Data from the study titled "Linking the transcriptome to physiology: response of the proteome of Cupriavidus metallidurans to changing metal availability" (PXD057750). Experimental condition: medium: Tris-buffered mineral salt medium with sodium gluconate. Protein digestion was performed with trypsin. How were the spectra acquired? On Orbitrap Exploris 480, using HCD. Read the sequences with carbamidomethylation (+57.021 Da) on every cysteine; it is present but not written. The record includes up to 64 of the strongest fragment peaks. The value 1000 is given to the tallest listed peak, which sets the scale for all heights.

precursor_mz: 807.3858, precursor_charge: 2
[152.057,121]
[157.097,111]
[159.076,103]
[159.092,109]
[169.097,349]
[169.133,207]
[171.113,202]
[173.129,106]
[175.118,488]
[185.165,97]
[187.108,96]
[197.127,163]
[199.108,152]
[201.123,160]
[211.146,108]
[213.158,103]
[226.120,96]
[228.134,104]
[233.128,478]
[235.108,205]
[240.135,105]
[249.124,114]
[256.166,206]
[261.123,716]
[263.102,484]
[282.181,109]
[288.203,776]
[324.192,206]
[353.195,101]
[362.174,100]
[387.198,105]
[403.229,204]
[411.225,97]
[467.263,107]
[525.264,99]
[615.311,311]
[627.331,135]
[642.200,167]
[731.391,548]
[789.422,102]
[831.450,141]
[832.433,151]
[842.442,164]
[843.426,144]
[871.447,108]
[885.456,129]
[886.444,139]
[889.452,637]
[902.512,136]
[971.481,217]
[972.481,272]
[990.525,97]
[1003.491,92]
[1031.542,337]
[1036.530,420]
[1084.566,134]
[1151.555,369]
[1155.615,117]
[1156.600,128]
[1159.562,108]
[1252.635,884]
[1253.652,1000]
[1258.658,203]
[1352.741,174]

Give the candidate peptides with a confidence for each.
FDVTDFGTPIQSMR (0.99)

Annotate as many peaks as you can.
175.118 (y1); 235.108 (a2); 263.102 (b2); 362.174 (b3); 731.391 (y6); 832.433 (y7); 871.447 (y8-H2O); 889.452 (y8); 1036.530 (y9); 1151.555 (y10)

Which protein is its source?
Pili assembly protein PilQ (pilQ, Q1LI86), residues 213 to 226.

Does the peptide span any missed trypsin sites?
No missed sites.